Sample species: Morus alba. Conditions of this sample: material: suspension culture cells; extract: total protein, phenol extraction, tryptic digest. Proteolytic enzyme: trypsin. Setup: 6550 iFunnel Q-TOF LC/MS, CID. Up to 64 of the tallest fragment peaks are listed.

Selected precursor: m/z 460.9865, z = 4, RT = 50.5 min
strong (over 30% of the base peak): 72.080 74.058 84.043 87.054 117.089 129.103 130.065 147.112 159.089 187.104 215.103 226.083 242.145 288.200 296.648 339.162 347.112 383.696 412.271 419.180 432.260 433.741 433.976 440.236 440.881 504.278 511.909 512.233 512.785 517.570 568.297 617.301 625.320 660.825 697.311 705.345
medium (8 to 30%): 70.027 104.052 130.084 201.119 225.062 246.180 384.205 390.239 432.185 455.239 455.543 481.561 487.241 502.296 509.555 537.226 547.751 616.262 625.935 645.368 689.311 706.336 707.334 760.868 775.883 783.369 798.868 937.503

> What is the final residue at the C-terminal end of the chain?
Lysine (K).

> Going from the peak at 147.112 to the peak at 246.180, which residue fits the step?
For a gap of 99.068, the match is valine (V), with residue mass 99.068.

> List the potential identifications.
  LRPDFHVAAQNC[+57.0215]WVK: 0.99

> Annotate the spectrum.
immonium V at 72.080 | immonium Q-NH3 at 84.043 | immonium N at 87.054 | y1-H2O at 129.103 | y1-NH3 at 130.084 | y1 at 147.112 | y2 at 246.180 | y4++ at 296.648 | b6++ at 383.696 | internal-FHV at 384.205 | y3 at 432.260 | internal-FHVA at 455.239 | b9++ at 504.278 | b10++ at 568.297 | b11++ at 625.320 | y5-NH3 at 689.311 | b12++ at 705.345 | y5 at 706.336